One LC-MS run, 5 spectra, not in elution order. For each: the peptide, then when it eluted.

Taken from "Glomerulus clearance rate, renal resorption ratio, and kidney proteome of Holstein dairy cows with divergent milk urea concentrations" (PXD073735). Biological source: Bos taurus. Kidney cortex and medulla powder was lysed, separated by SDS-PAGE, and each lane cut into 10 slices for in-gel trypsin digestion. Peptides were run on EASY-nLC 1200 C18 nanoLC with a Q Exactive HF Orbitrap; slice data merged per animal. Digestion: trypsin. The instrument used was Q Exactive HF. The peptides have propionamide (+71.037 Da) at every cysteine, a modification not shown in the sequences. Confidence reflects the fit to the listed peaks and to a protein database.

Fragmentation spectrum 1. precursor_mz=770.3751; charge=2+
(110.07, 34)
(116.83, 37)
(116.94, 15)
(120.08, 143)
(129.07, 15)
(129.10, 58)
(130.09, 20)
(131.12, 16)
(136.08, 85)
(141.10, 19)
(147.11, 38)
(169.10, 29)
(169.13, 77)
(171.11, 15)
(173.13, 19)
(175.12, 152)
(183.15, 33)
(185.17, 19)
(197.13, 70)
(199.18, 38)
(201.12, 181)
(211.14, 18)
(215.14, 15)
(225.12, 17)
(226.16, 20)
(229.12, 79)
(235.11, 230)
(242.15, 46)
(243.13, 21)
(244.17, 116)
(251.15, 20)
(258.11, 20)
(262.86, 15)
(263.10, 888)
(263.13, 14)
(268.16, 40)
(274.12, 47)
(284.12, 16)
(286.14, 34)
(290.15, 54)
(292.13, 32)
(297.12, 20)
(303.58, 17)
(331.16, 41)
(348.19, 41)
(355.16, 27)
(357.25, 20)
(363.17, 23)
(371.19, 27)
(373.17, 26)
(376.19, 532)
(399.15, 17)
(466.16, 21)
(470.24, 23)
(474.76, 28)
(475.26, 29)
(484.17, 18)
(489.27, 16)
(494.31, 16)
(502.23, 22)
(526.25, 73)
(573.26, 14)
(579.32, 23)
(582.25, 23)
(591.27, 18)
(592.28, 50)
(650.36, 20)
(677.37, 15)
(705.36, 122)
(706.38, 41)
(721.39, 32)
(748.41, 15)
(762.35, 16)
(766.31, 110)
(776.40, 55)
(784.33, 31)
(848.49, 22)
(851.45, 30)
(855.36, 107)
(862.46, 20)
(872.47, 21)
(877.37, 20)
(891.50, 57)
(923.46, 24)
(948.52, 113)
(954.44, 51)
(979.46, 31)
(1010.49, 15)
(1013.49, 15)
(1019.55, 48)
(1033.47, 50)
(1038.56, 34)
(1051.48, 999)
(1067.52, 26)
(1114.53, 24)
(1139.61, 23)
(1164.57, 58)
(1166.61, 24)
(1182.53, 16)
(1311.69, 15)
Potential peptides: {"DFLIPVAW(ox)YEDR": 0.90}
Fragment ions: imm(F) (120.08); imm(Y) (136.08); int PV-28 (169.13); int VA (171.11); y1 (175.12); int IP-28 (183.15); int PV (197.13); int IP (211.14); a2 (235.11); b2 (263.10); int PVA (268.16); int AW(ox) (274.12); y2 (290.15); a3 (348.19); b3 (376.19); int PVAW(ox) (470.24); b4 (489.27); y8^2 (526.25); y4 (582.25); int PVAW(ox)YE (762.35); y5-18 (766.31); y5 (784.33); y6 (855.36); y7 (954.44); y8-18 (1033.47); y8 (1051.48); y9 (1164.57)
Retention time: 80.7 min

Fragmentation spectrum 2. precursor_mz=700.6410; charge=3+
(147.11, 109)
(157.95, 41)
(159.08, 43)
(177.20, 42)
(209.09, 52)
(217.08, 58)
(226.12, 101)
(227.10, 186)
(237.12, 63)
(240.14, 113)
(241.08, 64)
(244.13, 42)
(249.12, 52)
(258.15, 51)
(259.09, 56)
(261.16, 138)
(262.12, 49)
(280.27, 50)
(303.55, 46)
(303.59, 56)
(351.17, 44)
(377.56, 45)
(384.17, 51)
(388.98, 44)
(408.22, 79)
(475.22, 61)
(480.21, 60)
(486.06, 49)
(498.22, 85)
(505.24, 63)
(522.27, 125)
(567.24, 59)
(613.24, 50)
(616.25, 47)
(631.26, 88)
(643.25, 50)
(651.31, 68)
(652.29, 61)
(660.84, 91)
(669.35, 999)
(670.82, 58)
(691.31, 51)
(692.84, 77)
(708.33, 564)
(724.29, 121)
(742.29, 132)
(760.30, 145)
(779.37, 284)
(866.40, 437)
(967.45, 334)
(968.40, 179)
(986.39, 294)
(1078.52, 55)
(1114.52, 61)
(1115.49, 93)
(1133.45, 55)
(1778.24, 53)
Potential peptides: {"EKEEDEPQ(deam)FTSAGENFNK": 0.95}
Fragment ions: y1 (147.11); int SA (159.08); int EP-18 (209.09); int EP (227.10); b2-18 (240.14); int EE-18 (241.08); y2-17 (244.13); int FT (249.12); b2 (258.15); int EE (259.09); y2 (261.16); int NF (262.12); y3 (408.22); y9-18^2 (475.22); b4-18 (498.22); y4-17 (505.24); y4 (522.27); b9^2 (567.24); b5-18 (613.24); b5 (631.26); y5 (651.31); y12^2 (670.82); y6-17 (691.31); y6 (708.33); b6-18 (742.29); b6 (760.30); y7 (779.37); y8 (866.40); y9 (967.45); b8 (986.39); y10 (1114.52); b9 (1133.45)
Retention time: 37.9 min

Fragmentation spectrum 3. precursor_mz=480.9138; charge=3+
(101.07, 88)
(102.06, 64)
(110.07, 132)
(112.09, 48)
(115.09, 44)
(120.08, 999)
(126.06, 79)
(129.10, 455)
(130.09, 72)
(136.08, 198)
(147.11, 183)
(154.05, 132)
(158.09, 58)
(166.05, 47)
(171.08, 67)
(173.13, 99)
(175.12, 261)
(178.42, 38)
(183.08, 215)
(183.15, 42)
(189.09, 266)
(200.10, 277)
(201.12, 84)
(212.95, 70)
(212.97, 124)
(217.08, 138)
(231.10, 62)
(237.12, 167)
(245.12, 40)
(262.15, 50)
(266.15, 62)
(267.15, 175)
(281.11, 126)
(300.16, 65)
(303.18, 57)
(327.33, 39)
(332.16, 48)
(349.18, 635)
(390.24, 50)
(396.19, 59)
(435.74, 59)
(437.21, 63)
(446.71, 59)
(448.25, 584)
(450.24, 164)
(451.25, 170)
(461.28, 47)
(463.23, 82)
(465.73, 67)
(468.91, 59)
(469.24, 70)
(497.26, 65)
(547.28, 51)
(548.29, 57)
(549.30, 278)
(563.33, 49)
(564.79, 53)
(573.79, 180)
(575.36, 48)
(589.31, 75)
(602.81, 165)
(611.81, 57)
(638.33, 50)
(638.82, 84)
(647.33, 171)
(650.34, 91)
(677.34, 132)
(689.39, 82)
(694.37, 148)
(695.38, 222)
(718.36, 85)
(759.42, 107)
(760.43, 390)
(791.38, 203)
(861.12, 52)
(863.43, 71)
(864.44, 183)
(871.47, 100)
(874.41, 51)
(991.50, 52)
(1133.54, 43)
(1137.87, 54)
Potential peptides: {"FFRPENTTVSSR": 0.99}
Fragment ions: imm(E) (102.06); imm(R-17) (112.09); imm(F) (120.08); y1-17 (158.09); int TV-28 (173.13); y1 (175.12); int TV (201.12); y2-17 (245.12); y2 (262.15); y5-18^2 (266.15); a2 (267.15); y3-17 (332.16); y3 (349.18); b6^2 (396.19); b7^2 (446.71); y4 (448.25); b3 (451.25); b4 (548.29); y5 (549.30); y10-18^2 (564.79); y10^2 (573.79); y11-18^2 (638.33); y11-17^2 (638.82); y11^2 (647.33); y6 (650.34); b5 (677.34); b6 (791.38); b7-18 (874.41)
Retention time: 27.3 min

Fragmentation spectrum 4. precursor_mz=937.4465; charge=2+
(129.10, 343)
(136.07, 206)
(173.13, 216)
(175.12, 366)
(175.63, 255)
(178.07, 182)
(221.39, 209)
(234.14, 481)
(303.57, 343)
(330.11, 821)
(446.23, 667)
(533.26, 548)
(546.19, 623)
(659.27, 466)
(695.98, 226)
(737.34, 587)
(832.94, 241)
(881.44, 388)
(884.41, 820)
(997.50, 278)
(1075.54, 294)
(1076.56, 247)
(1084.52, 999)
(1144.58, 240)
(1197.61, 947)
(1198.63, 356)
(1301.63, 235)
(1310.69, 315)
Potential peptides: {"EAM(ox)TDIISLFGFSPN(deam)SK": 0.99}
Fragment ions: y1-18 (129.10); y2 (234.14); b3-18 (330.11); y4 (446.23); y5 (533.26); b5-18 (546.19); b6-18 (659.27); y7 (737.34); y8 (884.41); y9 (997.50); y10 (1084.52); y11 (1197.61); y12 (1310.69)
Retention time: 81.5 min

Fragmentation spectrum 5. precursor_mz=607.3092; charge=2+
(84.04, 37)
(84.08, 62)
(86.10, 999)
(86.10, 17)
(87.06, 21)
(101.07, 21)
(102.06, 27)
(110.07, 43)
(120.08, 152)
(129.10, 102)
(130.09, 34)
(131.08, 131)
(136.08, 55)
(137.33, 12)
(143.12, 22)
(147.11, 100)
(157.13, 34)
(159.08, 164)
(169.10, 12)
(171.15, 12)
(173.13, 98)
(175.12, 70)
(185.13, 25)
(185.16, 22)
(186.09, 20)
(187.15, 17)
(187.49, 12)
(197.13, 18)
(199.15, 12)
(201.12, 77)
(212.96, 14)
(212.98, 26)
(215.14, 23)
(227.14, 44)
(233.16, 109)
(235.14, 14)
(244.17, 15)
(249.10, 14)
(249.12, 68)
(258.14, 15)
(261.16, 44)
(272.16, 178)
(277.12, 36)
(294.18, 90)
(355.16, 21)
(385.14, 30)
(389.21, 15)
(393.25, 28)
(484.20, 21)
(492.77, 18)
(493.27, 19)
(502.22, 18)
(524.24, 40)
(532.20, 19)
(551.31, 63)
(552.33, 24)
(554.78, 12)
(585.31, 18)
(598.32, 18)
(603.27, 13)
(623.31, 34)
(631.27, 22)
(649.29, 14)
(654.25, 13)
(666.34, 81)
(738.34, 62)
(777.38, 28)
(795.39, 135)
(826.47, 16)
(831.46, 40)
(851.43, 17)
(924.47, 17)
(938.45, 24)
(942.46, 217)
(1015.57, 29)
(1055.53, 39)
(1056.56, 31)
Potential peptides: {"SAIFEDGTVFK": 0.99}
Fragment ions: imm(E-18) (84.04); imm(K-17) (84.08); imm(L/I) (86.10); imm(E) (102.06); imm(F) (120.08); y1-18 (129.10); y1-17 (130.09); a2 (131.08); y1 (147.11); int AI-28 (157.13); b2 (159.08); int TV-28 (173.13); int AI (185.13); int TV (201.12); int IF-28 (233.16); a3 (244.17); int FE-28 (249.12); int GTV (258.14); int IF (261.16); b3 (272.16); int FE (277.12); y2 (294.18); y3 (393.25); y5 (551.31); y10-18^2 (554.78); y6 (666.34); y7-18 (777.38); y7 (795.39); y8 (942.46); y9 (1055.53)
Retention time: 55.7 min